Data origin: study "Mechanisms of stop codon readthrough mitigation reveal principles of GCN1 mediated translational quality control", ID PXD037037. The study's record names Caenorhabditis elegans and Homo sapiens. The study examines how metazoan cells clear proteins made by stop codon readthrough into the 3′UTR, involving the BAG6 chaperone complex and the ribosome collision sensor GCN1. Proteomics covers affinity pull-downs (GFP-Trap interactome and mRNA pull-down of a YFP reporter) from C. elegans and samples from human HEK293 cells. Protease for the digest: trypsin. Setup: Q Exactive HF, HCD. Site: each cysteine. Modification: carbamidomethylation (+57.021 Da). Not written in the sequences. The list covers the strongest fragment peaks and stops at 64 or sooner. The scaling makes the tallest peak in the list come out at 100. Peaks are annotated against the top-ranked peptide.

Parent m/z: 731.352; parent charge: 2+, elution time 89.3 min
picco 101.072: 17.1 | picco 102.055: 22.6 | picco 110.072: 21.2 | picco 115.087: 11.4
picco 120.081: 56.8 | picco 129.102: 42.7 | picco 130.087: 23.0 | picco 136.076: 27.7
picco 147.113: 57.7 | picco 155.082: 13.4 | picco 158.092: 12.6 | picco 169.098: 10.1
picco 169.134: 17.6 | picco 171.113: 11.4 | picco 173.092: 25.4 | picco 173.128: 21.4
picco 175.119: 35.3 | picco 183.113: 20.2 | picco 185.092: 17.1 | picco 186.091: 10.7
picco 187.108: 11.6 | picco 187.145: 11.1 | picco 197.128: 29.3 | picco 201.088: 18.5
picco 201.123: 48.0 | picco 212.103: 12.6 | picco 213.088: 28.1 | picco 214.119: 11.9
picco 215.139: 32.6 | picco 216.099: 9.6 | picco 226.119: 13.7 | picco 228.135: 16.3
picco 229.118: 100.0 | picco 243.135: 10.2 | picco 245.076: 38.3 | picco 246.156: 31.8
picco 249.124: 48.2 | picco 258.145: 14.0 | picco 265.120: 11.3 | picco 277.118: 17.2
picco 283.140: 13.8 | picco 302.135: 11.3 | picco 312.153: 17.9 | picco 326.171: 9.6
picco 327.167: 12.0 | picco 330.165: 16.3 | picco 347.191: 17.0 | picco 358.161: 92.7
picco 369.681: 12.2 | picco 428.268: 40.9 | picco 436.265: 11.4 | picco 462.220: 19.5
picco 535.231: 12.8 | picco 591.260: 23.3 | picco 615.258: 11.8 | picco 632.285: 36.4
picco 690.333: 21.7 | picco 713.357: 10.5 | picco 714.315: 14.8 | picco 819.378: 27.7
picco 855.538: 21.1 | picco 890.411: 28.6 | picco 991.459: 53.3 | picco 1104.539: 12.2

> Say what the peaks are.
147.113 [y1 +K]; 347.191 [y3 +AE]; 462.220 [y4 +D]; 591.260 [y5 +E]; 690.333 [y6 +V]; 819.378 [y7 +E]; 890.411 [y8 +A]; 991.459 [y9 +T]; 1104.539 [y10 +I]; 229.118 [b2 +ID]; 358.161 [b3 +E]; 129.102 [y1-H2O]; 130.087 [y1-NH3]; 258.145 [y2-H2O]; 201.123 [a2]; 330.165 [a3]; 302.135 [int. TAE]; 102.055 [immonium E]

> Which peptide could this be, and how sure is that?
IDEITAEVEDAEK
Probability: 99%
Competing matches: -

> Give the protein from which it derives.
26S proteasome non-ATPase regulatory subunit 6 (rpn-7, Q20585, Caenorhabditis elegans), residues 95 to 107.

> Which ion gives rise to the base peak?
At m/z 229.118 the ion is b2, which denotes the first 2 residues (ID), charge 1+.